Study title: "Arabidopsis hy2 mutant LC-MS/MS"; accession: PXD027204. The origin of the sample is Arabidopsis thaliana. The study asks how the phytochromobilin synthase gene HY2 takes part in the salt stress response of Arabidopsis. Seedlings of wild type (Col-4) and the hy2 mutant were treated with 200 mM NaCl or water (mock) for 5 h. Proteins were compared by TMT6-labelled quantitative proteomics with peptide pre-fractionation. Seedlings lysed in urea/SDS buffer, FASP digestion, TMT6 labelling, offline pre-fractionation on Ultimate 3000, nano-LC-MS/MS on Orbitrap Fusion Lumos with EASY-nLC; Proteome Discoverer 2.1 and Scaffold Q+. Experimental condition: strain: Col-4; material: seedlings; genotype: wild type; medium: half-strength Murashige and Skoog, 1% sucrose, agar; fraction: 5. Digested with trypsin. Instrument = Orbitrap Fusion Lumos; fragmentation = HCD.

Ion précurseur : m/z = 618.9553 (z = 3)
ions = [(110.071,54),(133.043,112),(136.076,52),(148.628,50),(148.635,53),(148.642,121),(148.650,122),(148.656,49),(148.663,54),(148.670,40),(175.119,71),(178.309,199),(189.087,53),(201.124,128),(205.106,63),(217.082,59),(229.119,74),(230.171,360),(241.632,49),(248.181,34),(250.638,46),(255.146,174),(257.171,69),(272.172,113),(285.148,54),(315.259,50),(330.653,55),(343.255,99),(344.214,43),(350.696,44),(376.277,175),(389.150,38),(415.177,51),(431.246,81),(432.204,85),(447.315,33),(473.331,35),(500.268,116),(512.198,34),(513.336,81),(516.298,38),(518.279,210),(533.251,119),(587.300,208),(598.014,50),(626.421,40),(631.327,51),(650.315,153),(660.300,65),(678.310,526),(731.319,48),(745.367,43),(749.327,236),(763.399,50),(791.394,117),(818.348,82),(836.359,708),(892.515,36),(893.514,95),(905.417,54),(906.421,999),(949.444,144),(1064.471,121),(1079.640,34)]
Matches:
* (tmt)-NSSC(cam)LDISESTC(cam)PR (confidence 0.99)
Mods: a TMT 6/10/11-plex tag on the N-terminus, carbamidomethylation on C4 and carbamidomethylation on C12; Elemental formula: C70[13C]4H124N21[15N]O29S2; Mass error: -0.5 ppm; Explained intensity: 68%; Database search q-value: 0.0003; Order not shown by the fragments: E9-S10
Peak labels: imm C(cam) = 133.043, y(1) = 175.119, int. ST = 189.087, int. IS = 201.124, int. SE = 217.082, int. LD = 229.119, intact tag = 230.171, y(2)-NH3 = 255.146, y(2) = 272.172, b(1) = 344.214, int. C(cam)LD = 389.150, y(3)-NH3 = 415.177, b(2) = 431.246, y(3) = 432.204, b(3)-H2O = 500.268, b(3) = 518.279, y(4) = 533.251, a(4) = 650.315, b(4)-H2O = 660.300, b(4) = 678.310, y(6)-H2O = 731.319, y(6) = 749.327, a(5) = 763.399, b(5) = 791.394, y(7)-H2O = 818.348, y(7) = 836.359, b(6) = 906.421, y(8) = 949.444, y(9) = 1064.471